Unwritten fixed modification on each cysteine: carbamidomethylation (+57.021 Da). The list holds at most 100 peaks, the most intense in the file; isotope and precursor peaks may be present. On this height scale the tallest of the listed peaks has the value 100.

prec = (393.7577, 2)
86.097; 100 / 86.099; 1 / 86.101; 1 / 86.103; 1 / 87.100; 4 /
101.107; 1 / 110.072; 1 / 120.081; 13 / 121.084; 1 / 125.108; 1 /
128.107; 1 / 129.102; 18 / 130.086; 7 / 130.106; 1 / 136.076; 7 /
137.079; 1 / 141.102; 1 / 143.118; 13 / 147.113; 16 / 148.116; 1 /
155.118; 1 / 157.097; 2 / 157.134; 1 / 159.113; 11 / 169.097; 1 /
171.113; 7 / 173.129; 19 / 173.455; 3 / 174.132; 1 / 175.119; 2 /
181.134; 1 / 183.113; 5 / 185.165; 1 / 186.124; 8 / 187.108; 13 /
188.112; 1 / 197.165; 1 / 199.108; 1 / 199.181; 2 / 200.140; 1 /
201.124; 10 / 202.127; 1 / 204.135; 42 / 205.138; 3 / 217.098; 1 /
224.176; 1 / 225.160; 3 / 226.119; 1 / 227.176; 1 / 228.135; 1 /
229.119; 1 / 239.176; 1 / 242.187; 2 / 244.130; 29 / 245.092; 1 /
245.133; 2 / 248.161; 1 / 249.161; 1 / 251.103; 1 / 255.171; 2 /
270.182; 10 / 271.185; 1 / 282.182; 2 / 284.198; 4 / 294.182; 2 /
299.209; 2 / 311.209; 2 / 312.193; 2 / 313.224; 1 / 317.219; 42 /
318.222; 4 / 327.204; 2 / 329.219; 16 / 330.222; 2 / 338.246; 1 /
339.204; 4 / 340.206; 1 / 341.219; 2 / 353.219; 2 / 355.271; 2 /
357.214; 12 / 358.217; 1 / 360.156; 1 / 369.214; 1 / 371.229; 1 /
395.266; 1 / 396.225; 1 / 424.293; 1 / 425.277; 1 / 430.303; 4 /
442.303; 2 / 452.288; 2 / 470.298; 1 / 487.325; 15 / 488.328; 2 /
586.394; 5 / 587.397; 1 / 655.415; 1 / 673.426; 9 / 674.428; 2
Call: ISVGILGK
How sure: 99%
Other possibilities: nothing close
Modified residues: none | Monoisotopic mass: 785.5011 Da | Mass error: -0.3 ppm | Intensity explained: 83% | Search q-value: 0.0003 | Source protein: Carbon starvation protein CstA (cstA, D5RAZ0) | Residues: 304-311 | Protein's organism: Fusobacterium nucleatum | Order not fixed by the main ion series: none
Marked peaks: y1 147.113 | y2 204.135 | y3 317.219 | y4 430.303 | y5 487.325 | y6 586.394 | y7 673.426 | b2 201.124 | b4 357.214 | b5 470.298 | y1-H2O 129.102 | y1-NH3 130.086 | y2-H2O 186.124 | y2-NH3 187.108 | y3-H2O 299.209 | y7-H2O 655.415 | b2-H2O 183.113 | b3-H2O 282.182 | b4-H2O 339.204 | b5-H2O 452.288 | a2 173.129 | a4 329.219 | a5 442.303 | int. GI-CO 143.118 | int. VG 157.097 | int. GI 171.113 | int. IL-CO 199.181 | int. SVG-H2O 226.119 | int. IL 227.176 | int. SVG 244.130 | int. VGI 270.182 | int. GIL 284.198 | int. GILG 341.219 | imm. L/I 86.097 | imm. K 101.107 | y1-H2O 13C 130.106 | y1 13C 148.116 | a2 13C 174.132 | y2-NH3 13C 188.112 | b2 13C 202.127 | y2 13C 205.138 | int. SVG 13C 245.133 | int. VGI 13C 271.185 | y3 13C 318.222 | a4 13C 330.222 | b4-H2O 13C 340.206 | b4 13C 358.217 | y5 13C 488.328 | y6 13C 587.397 | y7 13C 674.428

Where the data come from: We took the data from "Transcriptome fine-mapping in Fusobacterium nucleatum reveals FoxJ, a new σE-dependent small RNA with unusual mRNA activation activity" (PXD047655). Organism of origin: Fusobacterium nucleatum subsp. nucleatum ATCC 23726. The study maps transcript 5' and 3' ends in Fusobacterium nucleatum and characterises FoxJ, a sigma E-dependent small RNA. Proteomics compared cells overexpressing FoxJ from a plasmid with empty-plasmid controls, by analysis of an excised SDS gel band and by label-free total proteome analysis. Experimental condition: strain: ATCC 23726; material: cells; genome: NZ_CP028109.1. Proteins were subjected to digestion with trypsin. Instrument used: Orbitrap Fusion. Fragmentation used: HCD.